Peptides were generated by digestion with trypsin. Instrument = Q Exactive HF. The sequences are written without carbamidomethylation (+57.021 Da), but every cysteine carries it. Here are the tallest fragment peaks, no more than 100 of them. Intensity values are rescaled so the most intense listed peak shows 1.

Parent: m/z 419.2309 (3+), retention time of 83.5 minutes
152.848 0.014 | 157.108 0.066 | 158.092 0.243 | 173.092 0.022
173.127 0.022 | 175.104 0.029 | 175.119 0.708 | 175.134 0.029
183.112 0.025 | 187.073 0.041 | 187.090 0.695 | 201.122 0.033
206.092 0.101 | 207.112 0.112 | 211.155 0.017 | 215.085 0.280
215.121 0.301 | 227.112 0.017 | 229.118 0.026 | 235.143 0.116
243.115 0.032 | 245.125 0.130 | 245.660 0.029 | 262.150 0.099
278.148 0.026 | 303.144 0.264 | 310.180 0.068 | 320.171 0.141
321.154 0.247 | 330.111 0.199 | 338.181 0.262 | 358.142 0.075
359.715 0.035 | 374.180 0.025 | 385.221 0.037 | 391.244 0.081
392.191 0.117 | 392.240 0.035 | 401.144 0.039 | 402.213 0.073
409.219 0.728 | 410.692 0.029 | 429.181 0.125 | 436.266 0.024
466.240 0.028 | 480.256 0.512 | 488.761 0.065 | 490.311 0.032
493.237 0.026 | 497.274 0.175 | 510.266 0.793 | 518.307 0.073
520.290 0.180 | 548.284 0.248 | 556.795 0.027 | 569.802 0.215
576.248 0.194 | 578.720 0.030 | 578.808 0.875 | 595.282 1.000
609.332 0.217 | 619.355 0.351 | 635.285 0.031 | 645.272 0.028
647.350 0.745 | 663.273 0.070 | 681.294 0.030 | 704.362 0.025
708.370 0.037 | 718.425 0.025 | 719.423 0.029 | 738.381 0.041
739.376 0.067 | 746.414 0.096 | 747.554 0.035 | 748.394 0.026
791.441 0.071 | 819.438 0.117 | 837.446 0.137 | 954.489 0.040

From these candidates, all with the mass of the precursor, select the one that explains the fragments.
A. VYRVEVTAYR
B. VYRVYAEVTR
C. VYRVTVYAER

Best fit: A
Matched ions (b and y): 12 for A, 6 for B and 10 for C.

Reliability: near certain
Identified fragments: [(578.808, "y(9) 2+"), (510.266, "y(4)"), (647.350, "b(5)"), (409.219, "y(3)"), (175.119, "y(1)"), (619.355, "a(5)"), (338.181, "y(2)"), (548.284, "int(YRVE)"), (321.154, "y(2)-NH3"), (158.092, "y(1)-NH3"), (609.332, "y(5)"), (569.802, "y(9)-H2O 2+"), (497.274, "y(8) 2+"), (320.171, "y(2)-H2O"), (837.446, "y(7)"), (245.125, "b(2)-H2O"), (392.191, "y(3)-NH3"), (819.438, "y(7)-H2O"), (235.143, "a(2)"), (746.414, "b(6)"), (391.244, "a(3)"), (518.307, "b(4)"), (402.213, "b(3)-NH3"), (157.108, "y(1)-H2O"), (488.761, "y(8)-NH3 2+"), (738.381, "y(6)"), (385.221, "int(RVE)"), (201.122, "int(VT)"), (490.311, "a(4)"), (493.237, "y(4)-NH3"), (229.118, "int(VE)"), (183.112, "int(VT-H2O)"), (718.425, "a(6)"), (173.127, "int(VT-CO)"), (173.092, "int(TA)")]